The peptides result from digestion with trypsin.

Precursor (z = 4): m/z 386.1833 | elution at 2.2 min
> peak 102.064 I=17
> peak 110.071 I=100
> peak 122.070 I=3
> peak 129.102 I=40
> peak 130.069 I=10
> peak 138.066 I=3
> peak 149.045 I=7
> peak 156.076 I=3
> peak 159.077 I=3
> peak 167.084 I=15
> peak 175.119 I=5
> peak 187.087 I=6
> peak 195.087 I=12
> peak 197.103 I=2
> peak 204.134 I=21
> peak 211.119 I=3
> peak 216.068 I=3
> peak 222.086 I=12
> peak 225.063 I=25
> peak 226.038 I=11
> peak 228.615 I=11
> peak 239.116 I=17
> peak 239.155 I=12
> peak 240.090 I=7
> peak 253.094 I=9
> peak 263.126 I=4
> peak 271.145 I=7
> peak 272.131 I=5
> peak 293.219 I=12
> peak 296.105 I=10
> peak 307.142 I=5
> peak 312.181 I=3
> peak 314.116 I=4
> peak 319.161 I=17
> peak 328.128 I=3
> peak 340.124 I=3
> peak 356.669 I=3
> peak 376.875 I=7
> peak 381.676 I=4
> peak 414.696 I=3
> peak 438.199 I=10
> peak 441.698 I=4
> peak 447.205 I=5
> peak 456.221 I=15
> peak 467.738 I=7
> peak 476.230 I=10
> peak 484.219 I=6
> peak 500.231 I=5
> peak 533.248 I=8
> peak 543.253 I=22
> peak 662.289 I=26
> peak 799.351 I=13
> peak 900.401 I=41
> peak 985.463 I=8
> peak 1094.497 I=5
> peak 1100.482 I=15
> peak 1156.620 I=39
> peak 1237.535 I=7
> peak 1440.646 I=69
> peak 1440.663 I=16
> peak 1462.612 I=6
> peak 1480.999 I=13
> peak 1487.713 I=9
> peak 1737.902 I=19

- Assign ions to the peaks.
  204.134 y2 +GK; 319.161 y3 +D; 456.221 y4 +H; 228.615 y4 2+; 543.253 y5 +S; 272.131 y5 2+; 414.696 y8 2+ +GEV; 1440.663 y13; 239.116 b2 +TH; 900.401 b8; 500.231 b9 2+ +V; 129.102 y1-H2O; 263.126 y5-H2O 2+; 441.698 b8-H2O 2+; 211.119 a2; 381.676 precursor-H2O 4+; 340.124 int SHD; 476.230 int GRFD; 110.071 H immonium

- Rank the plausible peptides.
  THGRFDGEVSHDGK [99%]

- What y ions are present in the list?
  y2, y3, y4, y5, y8 and y13.